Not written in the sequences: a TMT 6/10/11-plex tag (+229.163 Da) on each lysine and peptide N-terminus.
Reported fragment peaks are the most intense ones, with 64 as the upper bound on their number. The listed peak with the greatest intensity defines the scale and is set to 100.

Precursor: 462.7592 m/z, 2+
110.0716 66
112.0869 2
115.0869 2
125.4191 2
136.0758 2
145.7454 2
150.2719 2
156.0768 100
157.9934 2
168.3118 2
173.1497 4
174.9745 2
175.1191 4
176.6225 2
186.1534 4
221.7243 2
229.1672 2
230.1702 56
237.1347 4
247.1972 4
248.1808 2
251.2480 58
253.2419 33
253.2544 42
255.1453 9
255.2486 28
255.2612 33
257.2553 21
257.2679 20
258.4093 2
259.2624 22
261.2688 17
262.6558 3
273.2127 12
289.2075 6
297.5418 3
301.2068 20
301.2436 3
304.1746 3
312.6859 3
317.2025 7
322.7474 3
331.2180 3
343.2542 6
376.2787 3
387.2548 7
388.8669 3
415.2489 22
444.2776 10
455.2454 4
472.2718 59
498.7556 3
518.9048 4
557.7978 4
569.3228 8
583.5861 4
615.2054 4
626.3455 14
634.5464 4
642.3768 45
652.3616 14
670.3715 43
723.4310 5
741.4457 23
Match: ANGPTVH 98%
PTMs: only the fixed ones
Molecular formula: C37[13C]4H66N11[15N]O12
Monoisotopic mass: 923.5028 Da
Precursor mass error: +1.2 ppm
Explained intensity: 53%
Cleavage: one end was not made by the enzyme
Ions assigned: 110.07: imm H | 156.08: y1 | 230.17: cleaved tag | 237.13: y2-H2O | 255.15: y2 | 273.21: a1 | 301.21: b1 | 387.25: a2 | 415.25: b2 | 444.28: a3 | 455.25: b3-NH3 | 472.27: b3 | 569.32: b4 | 642.38: a5 | 652.36: b5-H2O | 670.37: b5

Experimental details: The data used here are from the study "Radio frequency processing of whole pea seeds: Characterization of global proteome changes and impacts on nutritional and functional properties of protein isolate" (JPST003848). This one is from Lathyrus oleraceus subsp. oleraceus. For digestion, trypsin was used. MS instrument: Q Exactive.